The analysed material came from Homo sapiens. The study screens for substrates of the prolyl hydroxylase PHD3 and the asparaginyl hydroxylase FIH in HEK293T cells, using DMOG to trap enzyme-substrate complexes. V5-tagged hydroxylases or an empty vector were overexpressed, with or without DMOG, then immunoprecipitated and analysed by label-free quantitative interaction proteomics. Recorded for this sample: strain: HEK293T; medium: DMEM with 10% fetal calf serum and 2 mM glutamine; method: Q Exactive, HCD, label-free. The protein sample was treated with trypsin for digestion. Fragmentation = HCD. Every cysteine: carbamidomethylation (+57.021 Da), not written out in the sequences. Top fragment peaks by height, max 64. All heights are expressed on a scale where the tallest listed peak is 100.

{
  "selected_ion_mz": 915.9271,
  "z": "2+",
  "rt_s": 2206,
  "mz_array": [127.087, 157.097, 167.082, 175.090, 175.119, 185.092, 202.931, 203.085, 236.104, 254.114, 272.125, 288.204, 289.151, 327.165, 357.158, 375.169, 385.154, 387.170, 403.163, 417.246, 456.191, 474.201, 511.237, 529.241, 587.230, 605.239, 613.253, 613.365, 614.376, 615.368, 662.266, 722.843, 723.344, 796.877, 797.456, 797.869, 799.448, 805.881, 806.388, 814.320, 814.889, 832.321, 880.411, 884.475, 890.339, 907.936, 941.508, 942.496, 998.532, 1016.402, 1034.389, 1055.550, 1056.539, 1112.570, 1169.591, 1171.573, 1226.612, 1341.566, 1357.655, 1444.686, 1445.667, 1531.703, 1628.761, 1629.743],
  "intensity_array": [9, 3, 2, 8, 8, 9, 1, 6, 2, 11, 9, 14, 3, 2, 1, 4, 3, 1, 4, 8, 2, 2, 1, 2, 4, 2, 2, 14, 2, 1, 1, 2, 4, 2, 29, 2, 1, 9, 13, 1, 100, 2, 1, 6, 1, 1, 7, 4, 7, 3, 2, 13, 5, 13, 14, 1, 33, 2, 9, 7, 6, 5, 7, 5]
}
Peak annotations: {"814.889": "y18++", "1226.612": "y14", "797.456": "y7", "1169.591": "y13", "288.204": "y2", "613.365": "y5", "806.388": "y18-NH3++", "1055.550": "y11", "1112.570": "y12", "254.114": "internal-PSS-H2O", "185.092": "internal-PS", "272.125": "internal-PSS", "1357.655": "y15", "805.881": "y18-H2O++", "175.090": "a2", "417.246": "y3", "175.119": "y1", "941.508": "y9", "998.532": "y10", "1444.686": "y16", "1628.761": "y18", "203.085": "b2", "884.475": "y8", "1531.703": "y17", "587.230": "b6-H2O", "403.163": "internal-MPSS", "157.097": "internal-PS-CO", "1016.402": "b13-H2O", "722.843": "y16++", "474.201": "b5", "456.191": "b5-H2O", "1034.389": "b13", "605.239": "b6", "167.082": "internal-PS-H2O", "880.411": "y19++", "387.170": "b4", "662.266": "b7", "890.339": "b11"}
What it could be:
#1 AMPSSMGGGGGGSPSPVELR (secure)
Modifications: none | Monoisotopic mass: 1829.8400 Da | Precursor error: -0.2 ppm | Matched intensity: 85% | Protein: Histone deacetylase 5 (HDAC5, Q9UQL6) | Location: 41-60 | Protein's organism: Homo sapiens